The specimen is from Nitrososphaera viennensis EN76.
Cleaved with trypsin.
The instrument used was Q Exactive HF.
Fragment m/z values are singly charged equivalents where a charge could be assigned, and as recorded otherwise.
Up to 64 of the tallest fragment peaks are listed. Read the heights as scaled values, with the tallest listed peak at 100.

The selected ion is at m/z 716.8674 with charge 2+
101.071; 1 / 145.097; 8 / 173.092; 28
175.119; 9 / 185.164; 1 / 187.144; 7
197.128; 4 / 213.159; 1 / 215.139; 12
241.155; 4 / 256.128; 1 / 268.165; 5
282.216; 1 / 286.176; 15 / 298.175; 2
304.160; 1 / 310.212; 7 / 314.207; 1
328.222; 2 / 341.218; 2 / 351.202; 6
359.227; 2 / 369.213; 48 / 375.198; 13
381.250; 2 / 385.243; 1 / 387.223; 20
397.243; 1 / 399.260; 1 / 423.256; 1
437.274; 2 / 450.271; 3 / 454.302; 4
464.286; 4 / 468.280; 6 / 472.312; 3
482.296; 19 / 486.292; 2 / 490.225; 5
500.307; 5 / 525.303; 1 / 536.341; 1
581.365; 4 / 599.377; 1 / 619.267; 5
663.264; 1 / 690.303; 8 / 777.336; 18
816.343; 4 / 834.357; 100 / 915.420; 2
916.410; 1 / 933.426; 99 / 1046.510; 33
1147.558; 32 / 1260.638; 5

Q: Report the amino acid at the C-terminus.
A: R, arginine.

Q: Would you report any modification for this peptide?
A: Negative.

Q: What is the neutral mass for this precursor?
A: In daltons, 1431.720, from (m/z − 1.00728) × 2.

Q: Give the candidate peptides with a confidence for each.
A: TALTIVGSAEDAER, probability 99%

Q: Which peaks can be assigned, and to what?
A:
a2 145.097
b2 173.092
y1 175.119
int IV-CO 185.164
int LT-CO 187.144
int LT-H2O 197.128
int IV 213.159
int LT 215.139
b3-H2O 268.165
b3 286.176
y2 304.160
int LTI-H2O 310.212
int TIV 314.207
int LTI 328.222
a4 359.227
b4-H2O 369.213
y3 375.198
b4 387.223
int ALTI 399.260
a5 472.312
b5-H2O 482.296
y4 490.225
b5 500.307
b6-H2O 581.365
b6 599.377
y5 619.267
y6 690.303
y7 777.336
y8-H2O 816.343
y8 834.357
y9-H2O 915.420
y9 933.426
y10 1046.510
y11 1147.558
y12 1260.638

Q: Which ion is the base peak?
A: Peak at m/z 834.357, assigned y8: the last 8 residues (GSAEDAER), charge 1+.

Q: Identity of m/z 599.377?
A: mz=599.377; ion=b6; description=the first 6 residues (TALTIV), charge 1+